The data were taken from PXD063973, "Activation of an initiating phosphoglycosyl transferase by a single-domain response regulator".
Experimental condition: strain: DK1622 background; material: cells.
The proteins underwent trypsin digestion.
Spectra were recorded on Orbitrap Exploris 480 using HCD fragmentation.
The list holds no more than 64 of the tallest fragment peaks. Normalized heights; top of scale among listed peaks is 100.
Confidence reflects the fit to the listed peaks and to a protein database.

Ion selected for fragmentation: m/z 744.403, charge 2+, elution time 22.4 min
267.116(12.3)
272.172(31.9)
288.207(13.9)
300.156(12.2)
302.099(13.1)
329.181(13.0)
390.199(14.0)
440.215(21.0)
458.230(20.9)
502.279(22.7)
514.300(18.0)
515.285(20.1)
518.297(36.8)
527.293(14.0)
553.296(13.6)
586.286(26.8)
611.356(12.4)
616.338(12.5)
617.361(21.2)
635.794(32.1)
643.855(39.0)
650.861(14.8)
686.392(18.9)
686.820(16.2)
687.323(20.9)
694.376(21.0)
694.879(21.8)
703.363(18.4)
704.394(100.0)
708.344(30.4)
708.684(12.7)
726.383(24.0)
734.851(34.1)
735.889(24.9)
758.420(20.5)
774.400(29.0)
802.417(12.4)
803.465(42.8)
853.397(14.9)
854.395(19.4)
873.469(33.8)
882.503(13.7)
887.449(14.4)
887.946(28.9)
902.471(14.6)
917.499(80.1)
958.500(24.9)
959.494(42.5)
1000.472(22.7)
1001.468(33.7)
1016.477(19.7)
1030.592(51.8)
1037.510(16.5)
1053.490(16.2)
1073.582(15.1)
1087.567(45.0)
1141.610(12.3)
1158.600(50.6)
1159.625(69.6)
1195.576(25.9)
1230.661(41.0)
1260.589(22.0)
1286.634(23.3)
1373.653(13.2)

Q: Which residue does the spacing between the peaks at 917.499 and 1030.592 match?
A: The separation is 113.093, consistent with leucine or isoleucine (L/I) at residue mass 113.084.

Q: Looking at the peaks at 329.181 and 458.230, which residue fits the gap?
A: The gap equals 129.049 and corresponds to glutamate (E), which has a residue mass of 129.043.

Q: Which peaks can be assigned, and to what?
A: y5+ (518.297); y6+ +V (617.361); y7+ +S (704.394); y8+ +V (803.465); y9+ +N (917.499); y10+ +L (1030.592); y11+ +E (1159.625); y12+ +A (1230.661); b4+ (329.181); b5+ +E (458.230); y7-H2O+ (686.392); y11-H2O+ (1141.610); b5-H2O+ (440.215); b6-H2O+ (553.296); prec-NH3++ (735.889); int VAE (300.156)

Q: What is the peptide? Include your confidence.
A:
1. GTVAELNVSVGSQVK - 99%
Further peaks fit a co-eluting peptide: VTKADVVAALEGGEK [z=2] - y4+ (390.199); b5+ (515.285); y7+ (703.363); y8+ (774.400); y9+ (873.469); y11+ (1087.567); y12+ (1158.600)